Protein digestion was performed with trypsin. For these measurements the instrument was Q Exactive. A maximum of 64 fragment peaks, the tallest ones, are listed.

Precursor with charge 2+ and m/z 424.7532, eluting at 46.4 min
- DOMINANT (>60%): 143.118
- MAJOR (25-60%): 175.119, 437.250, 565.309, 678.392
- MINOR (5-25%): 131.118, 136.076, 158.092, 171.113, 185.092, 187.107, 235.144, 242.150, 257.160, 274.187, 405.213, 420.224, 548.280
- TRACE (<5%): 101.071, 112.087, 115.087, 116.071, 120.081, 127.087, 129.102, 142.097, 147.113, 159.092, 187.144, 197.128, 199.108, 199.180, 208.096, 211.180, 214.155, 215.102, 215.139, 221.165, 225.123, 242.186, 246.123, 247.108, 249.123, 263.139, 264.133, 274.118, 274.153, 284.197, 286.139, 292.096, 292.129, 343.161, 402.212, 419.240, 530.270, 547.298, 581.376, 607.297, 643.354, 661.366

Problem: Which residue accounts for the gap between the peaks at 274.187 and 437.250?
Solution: The spacing comes out at 163.063. That corresponds to tyrosine (Y), residue mass 163.063.

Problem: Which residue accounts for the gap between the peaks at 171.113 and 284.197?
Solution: The interval measures 113.084 and matches leucine or isoleucine (L/I), residue mass 113.084.

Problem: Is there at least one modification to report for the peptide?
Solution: Nope.

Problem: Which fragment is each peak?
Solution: y1+ at 175.119; y2+ at 274.187; y3+ at 437.250; y4+ at 565.309; y5+ at 678.392; b2+ at 171.113; b3+ at 284.197; y1-NH3+ at 158.092; y2-NH3+ at 257.160; y3-H2O+ at 419.240; y3-NH3+ at 420.224; y4-H2O+ at 547.298; y4-NH3+ at 548.280; y5-NH3+ at 661.366; a2+ at 143.118; LQ-CO internal at 214.155; YV-CO internal at 235.144; LQ internal at 242.150; YV internal at 263.139; QY-CO internal at 264.133; QY internal at 292.129; LQY internal at 405.213; immonium Q at 101.071; immonium R-NH3 at 112.087; immonium Y at 136.076

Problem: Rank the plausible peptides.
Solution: {"GILQYVR": 0.99}

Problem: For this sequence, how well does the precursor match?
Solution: Theoretical m/z = 424.7531, thus error = +0.3 ppm.